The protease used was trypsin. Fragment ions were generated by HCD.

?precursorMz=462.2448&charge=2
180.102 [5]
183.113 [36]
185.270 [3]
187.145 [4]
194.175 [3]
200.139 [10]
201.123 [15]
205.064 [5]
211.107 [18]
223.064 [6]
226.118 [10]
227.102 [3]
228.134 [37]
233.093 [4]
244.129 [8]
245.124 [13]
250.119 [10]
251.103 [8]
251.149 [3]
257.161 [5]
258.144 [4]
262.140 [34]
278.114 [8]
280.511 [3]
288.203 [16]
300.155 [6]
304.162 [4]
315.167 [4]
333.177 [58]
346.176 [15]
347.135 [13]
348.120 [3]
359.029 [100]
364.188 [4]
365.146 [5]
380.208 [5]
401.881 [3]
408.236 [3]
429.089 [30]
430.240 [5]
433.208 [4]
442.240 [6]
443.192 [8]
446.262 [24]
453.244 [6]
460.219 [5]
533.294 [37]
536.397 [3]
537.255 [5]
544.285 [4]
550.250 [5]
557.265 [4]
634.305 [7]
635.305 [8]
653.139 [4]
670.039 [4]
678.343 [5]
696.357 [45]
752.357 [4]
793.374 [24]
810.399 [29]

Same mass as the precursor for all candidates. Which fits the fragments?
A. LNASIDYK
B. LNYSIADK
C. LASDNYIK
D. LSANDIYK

LNYSIADK (B). The counts of b and y ions that match are 3 for A, 7 for B, 1 for C and 2 for D.

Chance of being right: 99%
Fragment matches: [(183.113, "SI-H2O internal"), (200.139, "a2"), (201.123, "SI internal"), (211.107, "b2-NH3"), (228.134, "b2"), (233.093, "YS-H2O internal"), (244.129, "y2-H2O"), (250.119, "NY-CO internal"), (251.103, "YS internal"), (258.144, "y5-H2O++"), (262.140, "y2"), (278.114, "NY internal"), (300.155, "IAD internal"), (315.167, "y3-H2O"), (333.177, "y3"), (346.176, "YSI-H2O internal"), (347.135, "NYS-H2O internal"), (364.188, "YSI internal"), (365.146, "NYS internal"), (446.262, "y4"), (453.244, "p-H2O++"), (460.219, "b4-H2O"), (533.294, "y5"), (678.343, "y6-H2O"), (696.357, "y6"), (793.374, "y7-NH3"), (810.399, "y7")]